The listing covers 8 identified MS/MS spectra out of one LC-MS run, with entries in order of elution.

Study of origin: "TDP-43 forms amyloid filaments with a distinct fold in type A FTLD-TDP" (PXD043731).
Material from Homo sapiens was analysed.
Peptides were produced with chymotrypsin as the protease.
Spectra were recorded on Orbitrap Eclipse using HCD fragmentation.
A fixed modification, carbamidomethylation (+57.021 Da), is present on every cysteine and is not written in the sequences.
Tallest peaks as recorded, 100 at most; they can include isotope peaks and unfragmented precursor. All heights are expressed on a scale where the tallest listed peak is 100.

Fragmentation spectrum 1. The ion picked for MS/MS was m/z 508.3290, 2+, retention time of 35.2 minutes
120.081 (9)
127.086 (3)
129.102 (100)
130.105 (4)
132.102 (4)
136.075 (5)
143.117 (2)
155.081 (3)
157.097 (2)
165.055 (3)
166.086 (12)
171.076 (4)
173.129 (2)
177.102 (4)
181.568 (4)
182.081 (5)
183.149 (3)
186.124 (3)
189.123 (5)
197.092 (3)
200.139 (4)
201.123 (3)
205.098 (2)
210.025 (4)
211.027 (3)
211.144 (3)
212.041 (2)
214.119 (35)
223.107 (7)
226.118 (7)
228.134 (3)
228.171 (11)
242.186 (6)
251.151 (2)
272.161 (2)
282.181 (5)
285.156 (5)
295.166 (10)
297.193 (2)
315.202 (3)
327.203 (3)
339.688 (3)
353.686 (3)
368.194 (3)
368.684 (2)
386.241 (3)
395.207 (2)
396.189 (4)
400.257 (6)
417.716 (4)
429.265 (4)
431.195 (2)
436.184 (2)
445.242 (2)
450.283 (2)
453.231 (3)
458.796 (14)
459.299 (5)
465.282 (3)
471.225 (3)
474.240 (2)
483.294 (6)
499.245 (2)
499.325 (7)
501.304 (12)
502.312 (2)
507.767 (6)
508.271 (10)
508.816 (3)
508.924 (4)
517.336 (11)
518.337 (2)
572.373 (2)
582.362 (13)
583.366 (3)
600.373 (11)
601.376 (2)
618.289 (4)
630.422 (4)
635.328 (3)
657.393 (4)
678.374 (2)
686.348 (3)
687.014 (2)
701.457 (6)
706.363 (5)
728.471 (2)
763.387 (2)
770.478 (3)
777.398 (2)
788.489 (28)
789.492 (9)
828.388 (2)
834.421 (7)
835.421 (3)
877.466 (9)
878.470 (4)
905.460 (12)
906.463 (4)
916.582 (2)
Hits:
1. VKSAIKTVGL (very strong)
Elemental formula: C46H86N12O13
Bonds covered: 8 of 9
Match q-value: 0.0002
Organism: Homo sapiens
Peak assignments:
y1: 132.102
y2: 189.123
b2-NH3: 211.144
b2: 228.171
int(SAI): 272.161
b3-H2O: 297.193
b3: 315.202
b4: 386.241
int(KSAI): 400.257
y9-NH3^2+: 450.283
y9^2+: 458.796
y9^2+ iso1: 459.299
b5: 499.325
y5: 517.336
y5 iso1: 518.337
y6: 630.422
y7: 701.457
b7: 728.471
y8-H2O: 770.478
y8: 788.489
y8 iso1: 789.492
y9: 916.582

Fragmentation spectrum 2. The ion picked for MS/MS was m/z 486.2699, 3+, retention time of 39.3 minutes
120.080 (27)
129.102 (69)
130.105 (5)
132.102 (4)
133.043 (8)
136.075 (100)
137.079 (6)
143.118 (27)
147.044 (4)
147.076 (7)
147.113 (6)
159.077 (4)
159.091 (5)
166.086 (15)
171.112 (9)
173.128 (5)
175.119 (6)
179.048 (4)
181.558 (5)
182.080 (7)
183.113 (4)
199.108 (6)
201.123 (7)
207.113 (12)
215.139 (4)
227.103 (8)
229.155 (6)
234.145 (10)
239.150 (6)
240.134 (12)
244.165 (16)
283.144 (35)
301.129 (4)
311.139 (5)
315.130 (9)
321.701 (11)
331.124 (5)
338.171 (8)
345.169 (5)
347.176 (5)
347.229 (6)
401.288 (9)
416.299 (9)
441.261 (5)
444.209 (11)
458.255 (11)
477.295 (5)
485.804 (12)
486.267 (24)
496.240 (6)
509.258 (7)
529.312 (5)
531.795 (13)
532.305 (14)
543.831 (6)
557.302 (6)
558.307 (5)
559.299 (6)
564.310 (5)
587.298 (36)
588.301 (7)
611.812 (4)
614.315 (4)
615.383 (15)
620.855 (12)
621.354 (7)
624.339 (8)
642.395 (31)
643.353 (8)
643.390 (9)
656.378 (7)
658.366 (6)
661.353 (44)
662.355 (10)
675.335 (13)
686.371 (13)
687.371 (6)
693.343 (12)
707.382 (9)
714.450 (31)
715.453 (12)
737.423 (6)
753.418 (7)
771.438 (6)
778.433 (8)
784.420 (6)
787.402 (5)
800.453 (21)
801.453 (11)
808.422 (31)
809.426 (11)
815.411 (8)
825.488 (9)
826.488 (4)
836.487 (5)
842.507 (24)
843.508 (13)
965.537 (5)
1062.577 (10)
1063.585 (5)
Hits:
1. RGMIEVEPEKRL (strong)
Elemental formula: C62H109N19O19S
Bonds covered: 7 of 11
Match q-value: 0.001
Organism: Homo sapiens
Peak assignments:
y1: 132.102
y5^2+: 321.701
b3: 345.169
y3: 416.299
b4: 458.255
a5: 559.299
b5: 587.298
b5 iso1: 588.301
y5: 642.395
b6: 686.371
b6 iso1: 687.371
y6: 771.438
b7: 815.411

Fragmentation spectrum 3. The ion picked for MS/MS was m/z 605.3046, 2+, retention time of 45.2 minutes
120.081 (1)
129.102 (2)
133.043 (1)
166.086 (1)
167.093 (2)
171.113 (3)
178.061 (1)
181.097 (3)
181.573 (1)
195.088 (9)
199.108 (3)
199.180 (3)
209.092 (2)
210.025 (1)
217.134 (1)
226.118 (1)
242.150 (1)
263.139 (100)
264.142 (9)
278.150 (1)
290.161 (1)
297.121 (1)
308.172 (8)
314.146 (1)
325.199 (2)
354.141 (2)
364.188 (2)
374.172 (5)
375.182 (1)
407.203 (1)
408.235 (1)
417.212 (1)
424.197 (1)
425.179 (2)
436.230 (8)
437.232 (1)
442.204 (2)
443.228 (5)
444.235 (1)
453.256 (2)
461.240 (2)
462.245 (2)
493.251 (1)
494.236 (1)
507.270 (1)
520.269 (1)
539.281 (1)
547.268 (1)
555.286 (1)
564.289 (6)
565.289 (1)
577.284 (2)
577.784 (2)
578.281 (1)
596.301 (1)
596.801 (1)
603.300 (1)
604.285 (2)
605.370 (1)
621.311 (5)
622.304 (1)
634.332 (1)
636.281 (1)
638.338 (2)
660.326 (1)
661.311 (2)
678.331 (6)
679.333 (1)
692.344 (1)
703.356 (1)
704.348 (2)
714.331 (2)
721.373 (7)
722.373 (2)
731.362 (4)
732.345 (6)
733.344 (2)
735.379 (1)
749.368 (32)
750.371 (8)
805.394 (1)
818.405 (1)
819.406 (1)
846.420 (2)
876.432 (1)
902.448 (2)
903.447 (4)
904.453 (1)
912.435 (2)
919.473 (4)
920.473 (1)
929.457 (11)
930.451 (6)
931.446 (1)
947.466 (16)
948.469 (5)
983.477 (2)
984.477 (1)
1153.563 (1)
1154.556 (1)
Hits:
1. GHLQQGGAPTPF (very strong)
Elemental formula: C54H80N16O16
Bonds covered: 10 of 11
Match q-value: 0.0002
Organism: Homo sapiens
Peak assignments:
imm(F): 120.081
y1: 166.086
a2: 167.093
int(PT-CO): 171.113
int(PT-H2O): 181.097
b2: 195.088
int(PT): 199.108
int(GAP): 226.118
int(LQ): 242.150
y2: 263.139
y2 iso1: 264.142
b3-H2O: 290.161
b3: 308.172
int(QQG): 314.146
y3: 364.188
a4: 408.235
b4: 436.230
b4 iso1: 437.232
y4-H2O: 443.228
y4-H2O iso1: 444.235
y4: 461.240
int(HLQQ): 507.270
b5: 564.289
b5 iso1: 565.289
precursor-H2O^2+: 596.301
precursor-H2O^2+ iso1: 596.801
b6-H2O: 603.300
b6: 621.311
b7-H2O: 660.326
b7-NH3: 661.311
b7: 678.331
b7 iso1: 679.333
a8: 721.373
a8 iso1: 722.373
b8-H2O: 731.362
b8-NH3: 732.345
b8-NH3 iso1: 733.344
b8: 749.368
b8 iso1: 750.371
b9: 846.420
a10: 919.473
a10 iso1: 920.473
b10-H2O: 929.457
b10: 947.466
b10 iso1: 948.469

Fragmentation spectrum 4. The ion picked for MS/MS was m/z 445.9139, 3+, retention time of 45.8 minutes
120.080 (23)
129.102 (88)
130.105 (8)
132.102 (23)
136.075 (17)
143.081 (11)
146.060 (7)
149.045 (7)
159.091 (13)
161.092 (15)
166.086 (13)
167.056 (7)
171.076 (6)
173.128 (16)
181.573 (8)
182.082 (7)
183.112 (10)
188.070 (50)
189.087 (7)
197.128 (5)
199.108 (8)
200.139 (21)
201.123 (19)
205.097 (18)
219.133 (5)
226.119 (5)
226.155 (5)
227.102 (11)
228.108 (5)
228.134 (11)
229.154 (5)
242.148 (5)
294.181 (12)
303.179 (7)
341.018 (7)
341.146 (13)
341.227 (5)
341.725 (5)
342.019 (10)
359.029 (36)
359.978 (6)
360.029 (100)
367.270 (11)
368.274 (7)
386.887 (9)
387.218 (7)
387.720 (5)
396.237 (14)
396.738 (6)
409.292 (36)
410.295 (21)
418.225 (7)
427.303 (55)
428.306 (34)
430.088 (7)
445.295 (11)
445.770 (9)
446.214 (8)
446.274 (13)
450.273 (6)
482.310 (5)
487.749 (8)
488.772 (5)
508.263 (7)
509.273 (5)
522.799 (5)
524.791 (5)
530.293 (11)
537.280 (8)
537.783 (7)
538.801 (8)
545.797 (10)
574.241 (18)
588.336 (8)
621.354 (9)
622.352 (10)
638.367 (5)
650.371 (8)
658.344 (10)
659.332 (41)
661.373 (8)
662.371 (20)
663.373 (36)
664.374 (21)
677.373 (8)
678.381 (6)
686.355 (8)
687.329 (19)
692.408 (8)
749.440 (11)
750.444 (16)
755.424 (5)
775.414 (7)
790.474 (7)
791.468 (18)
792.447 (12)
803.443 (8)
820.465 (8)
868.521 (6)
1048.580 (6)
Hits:
1. STVDIQKNGVKF (strong)
Elemental formula: C59H98N16O19
Bonds covered: 8 of 11
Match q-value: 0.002
Organism: Homo sapiens
Peak assignments:
imm(F): 120.080
a2: 161.092
y1: 166.086
b2-H2O: 171.076
b2: 189.087
y3^2+: 197.128
y2: 294.181
y4: 450.273
y9^2+: 524.791
y6: 692.408
y7-NH3: 803.443
y7: 820.465
y9: 1048.580

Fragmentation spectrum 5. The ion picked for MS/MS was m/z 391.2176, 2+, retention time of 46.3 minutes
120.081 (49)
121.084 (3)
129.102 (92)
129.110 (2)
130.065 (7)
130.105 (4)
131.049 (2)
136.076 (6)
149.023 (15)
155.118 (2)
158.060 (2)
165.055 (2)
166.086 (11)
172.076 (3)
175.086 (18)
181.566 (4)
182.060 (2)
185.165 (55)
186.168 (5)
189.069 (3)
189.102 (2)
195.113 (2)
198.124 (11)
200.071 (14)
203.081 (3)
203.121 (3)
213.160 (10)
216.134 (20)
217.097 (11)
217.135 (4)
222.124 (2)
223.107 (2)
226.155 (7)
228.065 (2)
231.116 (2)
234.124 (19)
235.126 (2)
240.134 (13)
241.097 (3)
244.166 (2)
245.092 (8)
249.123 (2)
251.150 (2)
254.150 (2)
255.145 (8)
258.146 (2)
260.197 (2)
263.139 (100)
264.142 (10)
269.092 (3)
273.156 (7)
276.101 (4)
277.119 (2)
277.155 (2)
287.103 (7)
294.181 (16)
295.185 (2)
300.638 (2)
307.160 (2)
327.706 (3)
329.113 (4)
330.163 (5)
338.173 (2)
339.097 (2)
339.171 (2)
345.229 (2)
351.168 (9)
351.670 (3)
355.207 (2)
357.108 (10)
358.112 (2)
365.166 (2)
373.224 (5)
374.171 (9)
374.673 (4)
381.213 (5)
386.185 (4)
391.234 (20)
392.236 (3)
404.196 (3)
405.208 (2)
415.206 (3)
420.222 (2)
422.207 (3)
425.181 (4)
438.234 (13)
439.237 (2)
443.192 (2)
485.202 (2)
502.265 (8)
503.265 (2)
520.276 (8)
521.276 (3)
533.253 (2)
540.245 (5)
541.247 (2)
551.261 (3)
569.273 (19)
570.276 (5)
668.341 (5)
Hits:
1. LVMGSKF (very strong)
Elemental formula: C36H60N8O9S
Bonds covered: 6 of 6
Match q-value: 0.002
Organism: Homo sapiens
Peak assignments:
imm(F): 120.081
imm(F) iso1: 121.084
y1: 166.086
a2: 185.165
a2 iso1: 186.168
b2: 213.160
int(GSK-H2O): 255.145
int(GSK): 273.156
int(MGS): 276.101
y2-NH3: 277.155
y2: 294.181
y2 iso1: 295.185
y3: 381.213
int(MGSK): 404.196
y4-H2O: 420.222
y4: 438.234
y4 iso1: 439.237
y5-H2O: 551.261
y5: 569.273
y5 iso1: 570.276
y6: 668.341

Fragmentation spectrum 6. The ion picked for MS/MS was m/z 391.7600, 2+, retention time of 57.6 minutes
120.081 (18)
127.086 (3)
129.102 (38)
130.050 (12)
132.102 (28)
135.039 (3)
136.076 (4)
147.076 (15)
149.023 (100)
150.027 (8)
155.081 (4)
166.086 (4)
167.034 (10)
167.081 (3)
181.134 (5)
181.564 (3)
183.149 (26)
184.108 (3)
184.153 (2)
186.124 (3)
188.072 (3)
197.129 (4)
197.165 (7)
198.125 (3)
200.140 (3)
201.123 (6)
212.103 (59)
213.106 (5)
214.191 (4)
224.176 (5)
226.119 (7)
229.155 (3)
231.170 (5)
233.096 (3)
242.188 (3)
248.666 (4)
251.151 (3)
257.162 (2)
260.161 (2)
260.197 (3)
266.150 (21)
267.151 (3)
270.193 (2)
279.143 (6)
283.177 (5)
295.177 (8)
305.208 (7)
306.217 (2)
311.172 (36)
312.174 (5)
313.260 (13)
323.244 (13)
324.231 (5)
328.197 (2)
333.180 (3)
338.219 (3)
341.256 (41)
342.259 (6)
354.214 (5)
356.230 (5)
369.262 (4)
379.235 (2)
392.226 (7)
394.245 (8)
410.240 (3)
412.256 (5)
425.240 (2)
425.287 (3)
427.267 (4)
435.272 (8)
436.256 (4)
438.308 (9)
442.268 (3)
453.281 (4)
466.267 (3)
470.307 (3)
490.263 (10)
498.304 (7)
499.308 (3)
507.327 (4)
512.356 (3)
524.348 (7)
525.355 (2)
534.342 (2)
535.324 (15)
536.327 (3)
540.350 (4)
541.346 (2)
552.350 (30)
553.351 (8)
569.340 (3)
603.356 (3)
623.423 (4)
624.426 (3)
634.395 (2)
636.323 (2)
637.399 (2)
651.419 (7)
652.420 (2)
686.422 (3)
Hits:
1. KIVPNVL (very strong)
Elemental formula: C37H67N9O9
Bonds covered: 5 of 6
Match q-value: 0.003
Organism: Homo sapiens
Peak assignments:
y1: 132.102
a2: 214.191
b2-H2O: 224.176
y2: 231.170
b2: 242.188
int(VPN): 311.172
int(VPN) iso1: 312.174
a3: 313.260
b3-H2O: 323.244
b3-NH3: 324.231
b3: 341.256
b3 iso1: 342.259
int(VPNV): 410.240
y4-NH3: 425.240
b4: 438.308
y4: 442.268
b5-H2O: 534.342
b5-NH3: 535.324
b5-NH3 iso1: 536.327
b5: 552.350
b5 iso1: 553.351
a6: 623.423
a6 iso1: 624.426
b6-NH3: 634.395
b6: 651.419
b6 iso1: 652.420

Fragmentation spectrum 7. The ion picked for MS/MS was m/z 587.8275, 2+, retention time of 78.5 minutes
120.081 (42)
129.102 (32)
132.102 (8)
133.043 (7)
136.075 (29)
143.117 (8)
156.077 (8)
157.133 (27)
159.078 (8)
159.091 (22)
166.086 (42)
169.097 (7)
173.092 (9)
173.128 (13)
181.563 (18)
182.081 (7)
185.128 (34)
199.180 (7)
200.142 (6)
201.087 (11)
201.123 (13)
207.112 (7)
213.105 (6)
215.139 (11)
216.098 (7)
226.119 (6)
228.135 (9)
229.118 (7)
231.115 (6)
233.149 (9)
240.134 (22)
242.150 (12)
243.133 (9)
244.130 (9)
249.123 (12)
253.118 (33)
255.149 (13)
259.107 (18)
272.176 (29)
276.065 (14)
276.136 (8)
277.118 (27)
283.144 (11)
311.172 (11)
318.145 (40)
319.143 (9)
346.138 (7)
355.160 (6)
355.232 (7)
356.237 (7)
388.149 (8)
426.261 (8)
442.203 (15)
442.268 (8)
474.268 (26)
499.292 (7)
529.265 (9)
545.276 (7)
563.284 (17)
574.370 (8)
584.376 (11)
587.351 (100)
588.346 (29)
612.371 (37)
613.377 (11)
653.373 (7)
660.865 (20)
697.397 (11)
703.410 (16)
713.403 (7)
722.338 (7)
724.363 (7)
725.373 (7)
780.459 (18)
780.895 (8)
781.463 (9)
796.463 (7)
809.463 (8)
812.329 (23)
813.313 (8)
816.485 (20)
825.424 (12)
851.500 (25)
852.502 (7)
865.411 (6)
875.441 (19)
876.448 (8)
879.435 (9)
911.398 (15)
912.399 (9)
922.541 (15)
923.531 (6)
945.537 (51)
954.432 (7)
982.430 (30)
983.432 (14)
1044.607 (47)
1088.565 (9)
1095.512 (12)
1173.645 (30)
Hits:
1. KEALGIPAAASF (very strong)
Elemental formula: C54H87N13O16
Bonds covered: 7 of 11
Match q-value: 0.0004
Organism: Homo sapiens
Peak assignments:
imm(F): 120.081
y1: 166.086
b2-H2O: 240.134
int(ALG): 242.150
y2: 253.118
b3-H2O: 311.172
int(ALGI): 355.232
b9^2+: 426.261
b4: 442.268
b5: 499.292
y6-H2O: 545.276
y6: 563.284
a6: 584.376
b6: 612.371
b6 iso1: 613.377
b8: 780.459
b8 iso1: 781.463
b9: 851.500
b9 iso1: 852.502
b10: 922.541

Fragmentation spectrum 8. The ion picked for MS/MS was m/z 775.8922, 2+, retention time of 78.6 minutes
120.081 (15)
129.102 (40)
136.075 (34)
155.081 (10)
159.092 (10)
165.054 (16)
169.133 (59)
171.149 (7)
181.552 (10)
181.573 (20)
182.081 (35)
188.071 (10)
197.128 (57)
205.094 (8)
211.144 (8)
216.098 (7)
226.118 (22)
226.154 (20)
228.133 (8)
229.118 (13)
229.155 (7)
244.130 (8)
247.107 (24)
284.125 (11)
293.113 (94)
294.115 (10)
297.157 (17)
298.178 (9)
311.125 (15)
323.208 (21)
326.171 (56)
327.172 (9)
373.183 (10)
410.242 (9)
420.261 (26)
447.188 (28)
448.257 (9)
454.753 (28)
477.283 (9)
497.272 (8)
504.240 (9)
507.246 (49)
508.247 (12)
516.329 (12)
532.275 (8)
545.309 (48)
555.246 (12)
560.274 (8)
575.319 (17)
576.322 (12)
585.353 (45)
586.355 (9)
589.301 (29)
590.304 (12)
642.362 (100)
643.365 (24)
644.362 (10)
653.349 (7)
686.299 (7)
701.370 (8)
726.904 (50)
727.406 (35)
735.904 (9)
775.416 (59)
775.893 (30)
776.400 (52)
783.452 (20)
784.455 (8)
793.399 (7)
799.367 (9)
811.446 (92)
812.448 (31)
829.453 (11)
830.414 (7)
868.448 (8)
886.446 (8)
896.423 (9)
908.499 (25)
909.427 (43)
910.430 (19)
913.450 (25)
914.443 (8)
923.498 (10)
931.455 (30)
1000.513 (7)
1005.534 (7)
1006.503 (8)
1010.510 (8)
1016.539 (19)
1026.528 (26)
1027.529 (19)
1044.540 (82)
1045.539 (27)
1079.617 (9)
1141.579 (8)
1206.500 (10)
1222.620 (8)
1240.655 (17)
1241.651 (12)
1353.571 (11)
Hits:
1. KVMIDNETLPVEY (very strong)
Elemental formula: C69H111N15O23S
Bonds covered: 7 of 12
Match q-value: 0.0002
Organism: Homo sapiens
Peak assignments:
imm(Y): 136.075
y1: 182.081
b2-NH3: 211.144
y2-H2O: 293.113
y2-H2O iso1: 294.115
y2: 311.125
int(PVE): 326.171
int(PVE) iso1: 327.172
y4: 507.246
y4 iso1: 508.247
b6: 701.370
precursor^2+: 775.893
precursor^2+ iso1: 776.400
b7: 830.414
b8-H2O: 913.450
b8: 931.455
a9: 1016.539
b9-H2O: 1026.528
b9-H2O iso1: 1027.529
b9: 1044.540
b9 iso1: 1045.539
b10: 1141.579
b11: 1240.655
b11 iso1: 1241.651